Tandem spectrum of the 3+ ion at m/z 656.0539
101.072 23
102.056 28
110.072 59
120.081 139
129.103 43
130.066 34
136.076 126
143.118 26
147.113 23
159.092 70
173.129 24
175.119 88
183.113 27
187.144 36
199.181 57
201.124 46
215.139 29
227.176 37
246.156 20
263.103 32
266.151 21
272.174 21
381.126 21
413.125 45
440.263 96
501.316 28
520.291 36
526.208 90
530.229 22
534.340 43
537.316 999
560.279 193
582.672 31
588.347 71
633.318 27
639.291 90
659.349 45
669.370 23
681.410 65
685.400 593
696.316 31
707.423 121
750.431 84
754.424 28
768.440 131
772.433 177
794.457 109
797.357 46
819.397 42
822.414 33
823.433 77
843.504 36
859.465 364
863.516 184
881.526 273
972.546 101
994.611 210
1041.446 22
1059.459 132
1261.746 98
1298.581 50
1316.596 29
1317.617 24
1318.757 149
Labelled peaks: 175.119 is y1 +R; 501.316 is y4 +QVV; 588.347 is y5 +S; 685.400 is y6 +P; 772.433 is y7 +S; 859.465 is y8 +S; 972.546 is y9 +L; 227.176 is b2 +IL; 534.340 is b5 +VHA; 681.410 is b6 +F; 768.440 is b7 +S; 881.526 is b8 +L; 994.611 is b9 +L; 754.424 is y7-18; 750.431 is b7-18; 863.516 is b8-18; 199.181 is a2; 173.129 is int. SL-28; 183.113 is int. SL-18; 201.124 is int. SL; 101.072 is imm(Q); 110.072 is imm(H); 120.081 is imm(F)
Call: ILVHAFSLLLSSPSQVVR (0.99)
Modified residues: none
Chemical formula: C91H152N24O24
Monoisotopic mass: 1965.1411 Da
Mass error: -0.6 ppm
Intensity explained: 47%
Backbone bonds with an ion: 12 of 17
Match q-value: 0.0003
Source protein: Tb-292 membrane associated protein (Tb03.5L5.760, Q580S2)
Location: 1545-1562
Species: Trypanosoma brucei
Neutral mass: 1965.140 Da

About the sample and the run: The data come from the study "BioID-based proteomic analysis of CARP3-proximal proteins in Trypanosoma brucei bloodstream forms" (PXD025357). Derived from Trypanosoma brucei. Experimental condition: material: cells; time: bloodstream form. The peptides come from proteins digested with trypsin. The peptides were measured on Q Exactive. Peaks come from MaxQuant's processed lists, in which most multiply charged fragments are given as 1+.